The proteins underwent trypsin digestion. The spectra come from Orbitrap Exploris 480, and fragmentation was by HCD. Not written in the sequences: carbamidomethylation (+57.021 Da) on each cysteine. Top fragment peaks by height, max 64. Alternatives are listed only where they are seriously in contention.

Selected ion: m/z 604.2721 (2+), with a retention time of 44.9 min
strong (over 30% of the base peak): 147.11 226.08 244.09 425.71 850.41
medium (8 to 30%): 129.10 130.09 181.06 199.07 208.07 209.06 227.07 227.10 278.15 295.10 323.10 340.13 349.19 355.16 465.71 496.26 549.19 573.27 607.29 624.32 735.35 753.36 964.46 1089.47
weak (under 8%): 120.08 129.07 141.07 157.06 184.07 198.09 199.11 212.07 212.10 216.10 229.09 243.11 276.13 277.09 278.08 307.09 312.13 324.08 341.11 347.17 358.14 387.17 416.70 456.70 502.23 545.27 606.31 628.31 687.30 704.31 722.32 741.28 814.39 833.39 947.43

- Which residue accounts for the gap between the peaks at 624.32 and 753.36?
  Subtraction gives 129.04, which matches the residue mass of glutamate (E) (129.04).

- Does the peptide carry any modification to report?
  Modifications to report: none.

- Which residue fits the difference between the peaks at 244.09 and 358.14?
  Peak-to-peak difference 114.05; matches asparagine (N), residue mass 114.04.

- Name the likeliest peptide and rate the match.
  1. ENNPEQFAMK (very high, 99%)

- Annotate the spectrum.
  850.41 y7, 425.71 y7^2, 226.08 b2-H2O, 147.11 y1, 244.09 b2, 624.32 y5, 496.26 y4, 355.16 int. PEQ, 278.15 y2, 753.36 y6, 349.19 y3, 129.10 y1-H2O, 735.35 y6-H2O, 130.09 y1-NH3, 573.27 int. PEQFA, 340.13 b3-H2O, 607.29 y5-NH3, 964.46 y8, 227.07 b2-NH3, 227.10 int. PE, 704.31 int. PEQFAM, 341.11 b3-NH3, 216.10 a2, 358.14 b3, 199.11 int. PE-CO, 947.43 y8-NH3, 347.17 int. QFA, 416.70 y7-H2O^2, 120.08 immonium F, 502.23 int. PEQF, 212.10 int. NP, 833.39 y7-NH3, 276.13 int. QF, 229.09 int. NN